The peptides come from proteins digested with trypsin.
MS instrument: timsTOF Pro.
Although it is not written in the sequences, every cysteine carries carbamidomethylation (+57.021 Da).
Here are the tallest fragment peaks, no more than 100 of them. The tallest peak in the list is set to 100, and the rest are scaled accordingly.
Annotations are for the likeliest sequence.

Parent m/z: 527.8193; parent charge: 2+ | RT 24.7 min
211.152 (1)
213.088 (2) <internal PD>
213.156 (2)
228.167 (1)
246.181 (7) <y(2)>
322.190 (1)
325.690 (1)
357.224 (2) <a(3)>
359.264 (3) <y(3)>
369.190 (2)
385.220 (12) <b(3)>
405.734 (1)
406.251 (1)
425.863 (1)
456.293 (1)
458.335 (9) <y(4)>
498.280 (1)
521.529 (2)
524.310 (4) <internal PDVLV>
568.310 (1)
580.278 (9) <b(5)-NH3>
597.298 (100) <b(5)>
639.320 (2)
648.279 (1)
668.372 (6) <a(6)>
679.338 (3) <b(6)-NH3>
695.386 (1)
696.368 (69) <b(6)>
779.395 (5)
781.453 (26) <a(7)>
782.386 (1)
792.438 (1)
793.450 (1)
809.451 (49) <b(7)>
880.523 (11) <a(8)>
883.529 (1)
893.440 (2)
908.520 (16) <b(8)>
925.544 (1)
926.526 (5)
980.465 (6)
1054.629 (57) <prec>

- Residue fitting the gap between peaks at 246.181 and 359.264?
  Difference 113.083, in line with leucine or isoleucine (L/I) (residue mass 113.084).

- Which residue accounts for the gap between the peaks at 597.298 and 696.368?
  The spacing of 99.070 matches valine (V), whose residue mass is 99.068.

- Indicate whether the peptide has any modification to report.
  Negative.

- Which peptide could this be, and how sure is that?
  1. RVEPDVLVK (0.99)

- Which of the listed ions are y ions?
  y2, y3 and y4.

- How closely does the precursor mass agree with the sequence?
  Referenced to the computed m/z of 527.8164, the error is +5.5 ppm.